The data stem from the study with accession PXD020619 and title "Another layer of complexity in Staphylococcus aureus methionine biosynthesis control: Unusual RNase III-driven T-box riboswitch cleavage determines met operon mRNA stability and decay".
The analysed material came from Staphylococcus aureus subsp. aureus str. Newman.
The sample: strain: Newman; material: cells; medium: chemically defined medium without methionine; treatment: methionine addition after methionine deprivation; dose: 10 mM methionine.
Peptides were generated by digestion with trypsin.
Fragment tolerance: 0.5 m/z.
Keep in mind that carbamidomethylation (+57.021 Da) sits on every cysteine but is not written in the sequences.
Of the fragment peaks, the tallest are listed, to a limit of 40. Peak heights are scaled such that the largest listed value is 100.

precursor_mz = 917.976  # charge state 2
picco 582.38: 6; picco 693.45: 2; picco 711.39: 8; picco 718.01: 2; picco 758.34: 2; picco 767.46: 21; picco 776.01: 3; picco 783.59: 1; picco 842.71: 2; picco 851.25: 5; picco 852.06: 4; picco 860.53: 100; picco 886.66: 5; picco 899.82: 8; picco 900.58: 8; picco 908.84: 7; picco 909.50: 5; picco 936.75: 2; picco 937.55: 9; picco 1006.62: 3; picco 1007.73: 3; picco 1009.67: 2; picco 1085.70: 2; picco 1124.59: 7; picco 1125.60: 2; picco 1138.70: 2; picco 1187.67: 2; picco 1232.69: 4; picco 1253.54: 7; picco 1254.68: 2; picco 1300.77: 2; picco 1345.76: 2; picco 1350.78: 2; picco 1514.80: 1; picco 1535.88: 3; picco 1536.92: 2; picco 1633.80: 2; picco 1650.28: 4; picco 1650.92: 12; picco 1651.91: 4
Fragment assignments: 582.38: y4+, 711.39: y5+, 767.46: y12++, 860.53: y14++, 937.55: y7+, 1124.59: b10+, 1125.60: b10+ isotope, 1232.69: y9-H2O+, 1253.54: b11+, 1254.68: b11+ isotope, 1345.76: y10-H2O+, 1350.78: b12-NH3+, 1514.80: b13+, 1633.80: b14-NH3+, 1650.92: b14+, 1651.91: b14+ isotope
Sequences that fit:
- DGEVALFR[Label:13C(6)15N(4)]PEENFK[Label:13C(6)15N(2)]R[Label:13C(6)15N(4)]	0.99
Modifications: a heavy SILAC label on R8, a heavy SILAC label on K14 and a heavy SILAC label on R15
Elemental formula: C62[13C]18H123N13[15N]10O25
Calculated mass: 1833.9368 Da
Cleavages seen: 7 of 14
Source protein: Probable branched-chain-amino-acid aminotransferase (ilvE, P63512)
Order taken from the database: G2-E3, V4-R8, P9-E10, N12-F13